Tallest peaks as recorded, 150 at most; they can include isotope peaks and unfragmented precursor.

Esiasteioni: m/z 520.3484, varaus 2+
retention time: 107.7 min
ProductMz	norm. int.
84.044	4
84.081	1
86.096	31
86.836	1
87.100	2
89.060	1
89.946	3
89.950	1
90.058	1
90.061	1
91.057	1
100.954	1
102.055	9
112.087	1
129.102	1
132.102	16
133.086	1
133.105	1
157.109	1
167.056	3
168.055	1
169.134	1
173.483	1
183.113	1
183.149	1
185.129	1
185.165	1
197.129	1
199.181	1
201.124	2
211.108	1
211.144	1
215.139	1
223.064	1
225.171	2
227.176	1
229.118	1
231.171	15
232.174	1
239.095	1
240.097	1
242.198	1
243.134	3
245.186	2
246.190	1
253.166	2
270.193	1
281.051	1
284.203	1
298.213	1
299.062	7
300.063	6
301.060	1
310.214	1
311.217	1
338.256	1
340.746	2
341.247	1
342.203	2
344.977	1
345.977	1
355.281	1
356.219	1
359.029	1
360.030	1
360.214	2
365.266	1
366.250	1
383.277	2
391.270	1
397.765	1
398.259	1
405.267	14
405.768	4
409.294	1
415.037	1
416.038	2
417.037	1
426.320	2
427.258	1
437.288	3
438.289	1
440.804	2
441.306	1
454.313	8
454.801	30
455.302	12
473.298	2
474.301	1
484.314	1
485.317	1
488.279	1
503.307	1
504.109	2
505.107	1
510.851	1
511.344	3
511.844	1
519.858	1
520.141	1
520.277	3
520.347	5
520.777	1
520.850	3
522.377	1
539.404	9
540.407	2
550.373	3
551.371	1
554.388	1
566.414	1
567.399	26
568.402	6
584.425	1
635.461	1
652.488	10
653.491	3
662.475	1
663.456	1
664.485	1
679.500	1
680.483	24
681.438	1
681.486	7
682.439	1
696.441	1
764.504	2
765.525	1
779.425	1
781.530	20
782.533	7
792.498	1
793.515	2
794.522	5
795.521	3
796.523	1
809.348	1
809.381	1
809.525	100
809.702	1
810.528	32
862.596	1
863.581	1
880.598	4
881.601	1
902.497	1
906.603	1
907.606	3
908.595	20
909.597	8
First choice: RLIALLEVL - 80%; or ILRAILEVL - 15%
More than one peptide fits the precursor and some of the fragments.
Assigned peaks, taking the likeliest candidate:
809.525 b7
810.528 b7+i
86.096 immonium L/I
454.801 b8²⁺
567.399 b5
680.483 b6
908.595 b8
781.530 a7
132.102 y1
231.171 y2
405.267 b7²⁺
455.302 b8²⁺+i
652.488 a6
102.055 immonium E
539.404 a5
454.313 b4
909.597 b8+i
681.486 b6+i
782.533 a7+i
568.402 b5+i
520.347 precursor²⁺
405.768 b7²⁺+i
880.598 a8
84.044 immonium E-H2O
550.373 b5-NH3
511.344 precursor-H2O²⁺
243.134 internal-LE
437.288 b4-NH3
520.850 precursor²⁺+i
653.491 a6+i
201.124 internal-EV-CO
360.214 y3
426.320 a4
342.203 y3-H2O
340.746 b6²⁺
87.100 immonium L/I+i
253.166 b2-NH3
383.277 b3
540.407 a5+i
473.298 y4
663.456 b6-NH3
792.498 b7-NH3
881.601 a8+i
229.118 internal-EV
511.844 precursor-H2O²⁺+i
133.105 y1+i
366.250 b3-NH3
227.176 internal-LI
232.174 y2+i
270.193 b2
355.281 a3
199.181 internal-LI-CO
112.087 immonium R-NH3
215.139 internal-LE-CO
298.213 internal-LIA
242.198 a2
185.129 internal-IA
284.203 b5²⁺
341.247 b6²⁺+i
211.108 internal-EV-H2O
551.371 b5-NH3+i
365.266 b3-H2O
356.219 internal-LLE
427.258 internal-ALLE
438.289 b4-NH3+i
474.301 y4+i
662.475 b6-H2O
Probable co-eluting peptide: KLLEPVLLL, 2+, precursor 519.35. Ions: y2 245.186, b4 484.314, y5 554.388, b7 793.515, y7 796.523, b8 906.603

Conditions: Origin (species): Homo sapiens. Sample conditions: run type: fraction series; strain: SK-N-MC expressing HLA-A*02:01; material: cells; health: Ewing sarcoma; treatment: interferon gamma; dose: 100 IU/mL; time: 24 h; extract: HLA class I peptides (bb7.2 immunoprecipitation); fraction: 2. The peptides were analyzed without enzymatic digestion. MS/MS on Orbitrap Fusion, fragmentation by HCD.